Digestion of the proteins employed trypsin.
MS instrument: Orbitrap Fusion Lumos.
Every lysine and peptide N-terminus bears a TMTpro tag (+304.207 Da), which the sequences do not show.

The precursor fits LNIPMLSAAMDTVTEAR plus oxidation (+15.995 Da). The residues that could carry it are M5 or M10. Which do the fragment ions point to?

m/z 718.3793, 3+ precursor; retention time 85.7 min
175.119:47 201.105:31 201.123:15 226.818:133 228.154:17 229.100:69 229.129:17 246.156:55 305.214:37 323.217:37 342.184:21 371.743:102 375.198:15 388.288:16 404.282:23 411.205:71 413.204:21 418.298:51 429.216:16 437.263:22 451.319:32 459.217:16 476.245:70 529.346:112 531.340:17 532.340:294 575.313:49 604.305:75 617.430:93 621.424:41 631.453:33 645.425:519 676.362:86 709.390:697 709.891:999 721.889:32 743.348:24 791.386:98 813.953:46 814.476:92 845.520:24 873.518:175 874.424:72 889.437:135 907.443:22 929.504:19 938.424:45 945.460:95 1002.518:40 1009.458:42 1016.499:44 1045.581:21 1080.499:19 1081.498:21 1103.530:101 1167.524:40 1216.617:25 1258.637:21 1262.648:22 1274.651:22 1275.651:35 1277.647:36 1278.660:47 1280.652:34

The site that agrees with b5+ at 873.518, y8+ at 938.424 and y9+ at 1009.458 is M10 and not M5. The residue carrying it is M10: LNIPMLSAAM[+15.9949]DTVTEAR.

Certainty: secure
Identified fragments: 175.12 [y1+]; 229.13 [y2-NH3+]; 246.16 [y2+]; 305.21 [whole tag]; 342.18 [internal IPM]; 375.20 [y3+]; 418.30 [b1+]; 429.22 [internal PMLS]; 459.22 [y4-NH3+]; 476.25 [y4+]; 532.34 [b2+]; 575.31 [y5+]; 617.43 [a3+]; 645.43 [b3+]; 676.36 [y6+]; 791.39 [y7+]; 845.52 [a5+]; 873.52 [b5+]; 874.42 [y8-CH4SO+]; 938.42 [y8+]; 945.46 [y9-CH4SO+]; 1009.46 [y9+]; 1016.50 [y10-CH4SO+]; 1080.50 [y10+]; 1081.50 [y10+ isotope]; 1103.53 [y11-CH4SO+]; 1167.52 [y11+]; 1216.62 [y12-CH4SO+]